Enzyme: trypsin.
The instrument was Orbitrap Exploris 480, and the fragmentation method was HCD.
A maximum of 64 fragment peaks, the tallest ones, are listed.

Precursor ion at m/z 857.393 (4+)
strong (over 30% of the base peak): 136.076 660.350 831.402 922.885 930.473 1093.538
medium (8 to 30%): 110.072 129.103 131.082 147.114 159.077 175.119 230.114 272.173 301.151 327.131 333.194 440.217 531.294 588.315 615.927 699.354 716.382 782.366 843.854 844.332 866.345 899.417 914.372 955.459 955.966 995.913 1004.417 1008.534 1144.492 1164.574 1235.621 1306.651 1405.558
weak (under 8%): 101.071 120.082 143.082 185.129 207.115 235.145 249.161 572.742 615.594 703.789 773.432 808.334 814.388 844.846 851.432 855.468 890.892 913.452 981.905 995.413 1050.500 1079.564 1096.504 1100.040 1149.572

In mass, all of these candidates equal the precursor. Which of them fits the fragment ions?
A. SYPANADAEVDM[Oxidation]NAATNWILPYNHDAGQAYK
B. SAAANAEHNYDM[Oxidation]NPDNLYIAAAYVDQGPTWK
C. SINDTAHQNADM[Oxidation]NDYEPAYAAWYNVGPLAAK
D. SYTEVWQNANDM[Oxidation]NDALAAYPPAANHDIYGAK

(B)

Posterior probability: 99%
Annotation: 101.071 (imm(Q)); 110.072 (imm(H)); 129.103 (y1-H2O); 131.082 (a2); 136.076 (imm(Y)); 143.082 (int AA); 147.114 (y1); 159.077 (b2); 185.129 (int IA); 230.114 (b3); 301.151 (b4); 327.131 (int NPD); 333.194 (y2); 440.217 (int PDNL); 531.294 (y4); 572.742 (b11^2); 588.315 (y5); 699.354 (y6-NH3); 716.382 (y6); 814.388 (y7-NH3); 831.402 (y7); 866.345 (b16^2); 913.452 (y8-NH3); 914.372 (b17-NH3^2); 922.885 (b17^2); 930.473 (y8); 995.413 (b18-H2O^2); 995.913 (b18-NH3^2); 1004.417 (b18^2); 1093.538 (y9); 1164.574 (y10); 1235.621 (y11); 1306.651 (y12); 1405.558 (b13)